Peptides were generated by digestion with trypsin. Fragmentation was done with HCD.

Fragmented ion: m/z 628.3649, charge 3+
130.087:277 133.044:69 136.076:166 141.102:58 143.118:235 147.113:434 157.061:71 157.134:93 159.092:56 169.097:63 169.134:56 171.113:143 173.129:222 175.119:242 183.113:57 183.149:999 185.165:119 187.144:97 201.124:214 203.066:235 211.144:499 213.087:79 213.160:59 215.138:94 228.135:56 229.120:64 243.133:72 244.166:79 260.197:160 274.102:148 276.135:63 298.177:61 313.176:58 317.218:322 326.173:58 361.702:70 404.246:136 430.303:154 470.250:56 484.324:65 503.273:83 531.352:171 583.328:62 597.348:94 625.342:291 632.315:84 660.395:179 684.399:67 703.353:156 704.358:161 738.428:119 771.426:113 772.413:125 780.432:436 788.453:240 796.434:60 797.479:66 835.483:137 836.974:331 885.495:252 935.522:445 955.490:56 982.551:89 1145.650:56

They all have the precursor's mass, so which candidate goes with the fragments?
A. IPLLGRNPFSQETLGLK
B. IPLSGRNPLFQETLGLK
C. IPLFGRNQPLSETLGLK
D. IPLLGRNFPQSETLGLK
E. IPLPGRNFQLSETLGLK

Answer B: IPLSGRNPLFQETLGLK. Tally of matched b and y ions: 11 for A, 15 for B, 10 for C, 10 for D and 11 for E.

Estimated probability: 99%
Fragment matches: {"y1-NH3": 130.087, "internal LG-CO": 143.118, "y1": 147.113, "internal LG": 171.113, "internal LS-CO": 173.129, "internal LS-H2O": 183.113, "a2": 183.149, "internal TL-CO": 187.144, "internal LS": 201.124, "b2": 211.144, "internal TL": 215.138, "y2": 260.197, "internal FQ": 276.135, "internal PLS": 298.177, "y3": 317.218, "y4": 430.303, "y5": 531.352, "internal PLSGRN": 625.342, "y6": 660.395, "b7": 738.428, "y7-NH3": 771.426, "y14(2+)": 780.432, "y7": 788.453, "b8": 835.483, "y15(2+)": 836.974, "y16(2+)": 885.495, "y8": 935.522, "y10": 1145.650}